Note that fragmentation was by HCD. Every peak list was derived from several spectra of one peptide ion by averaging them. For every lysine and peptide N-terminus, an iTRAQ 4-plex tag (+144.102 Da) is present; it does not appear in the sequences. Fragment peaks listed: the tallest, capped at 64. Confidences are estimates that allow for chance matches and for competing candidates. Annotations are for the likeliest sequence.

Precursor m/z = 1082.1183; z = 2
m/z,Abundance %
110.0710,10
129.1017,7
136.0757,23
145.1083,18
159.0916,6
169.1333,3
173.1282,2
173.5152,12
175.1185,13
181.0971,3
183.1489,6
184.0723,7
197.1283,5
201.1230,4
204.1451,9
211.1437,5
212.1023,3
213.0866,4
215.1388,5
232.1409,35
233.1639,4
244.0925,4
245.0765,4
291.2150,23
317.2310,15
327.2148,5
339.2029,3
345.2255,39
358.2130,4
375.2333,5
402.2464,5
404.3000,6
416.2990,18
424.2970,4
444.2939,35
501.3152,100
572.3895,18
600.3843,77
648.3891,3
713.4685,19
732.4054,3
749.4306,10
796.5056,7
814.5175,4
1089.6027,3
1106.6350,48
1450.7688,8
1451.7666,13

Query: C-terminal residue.
Arginine, i.e. R.

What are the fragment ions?
175.1185: y1 +R
375.2333: y3 +TV
749.4306: y6 +FNL
1106.6350: y9 +PFL
1450.7688: y12 +TQD
232.1409: b1 +S
345.2255: b2 +I
444.2939: b3 +V
501.3152: b4 +G
600.3843: b5 +V
713.4685: b6 +I
814.5175: b7 +T
732.4054: y6-NH3
1089.6027: y9-NH3
327.2148: b2-H2O
796.5056: b7-H2O
204.1451: a1
317.2310: a2
416.2990: a3
572.3895: a5
173.1282: int TV-CO
197.1283: int IT-H2O
201.1230: int TV
213.0866: int DP
215.1388: int IT
244.0925: int QD
358.2130: int PFL
145.1083: cleaved tag
1451.7666: y12 isotope

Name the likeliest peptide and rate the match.
#1 SIVGVITQDPFLFNLTVR (prob. 0.99)

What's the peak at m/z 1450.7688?
The ion y12 gives the peak at m/z 1450.7688; it corresponds to the last 12 residues (TQDPFLFNLTVR), charge 1+.

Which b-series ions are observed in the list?
b1, b2, b3, b4, b5, b6 and b7.

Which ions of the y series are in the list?
y1, y3, y6, y9 and y12.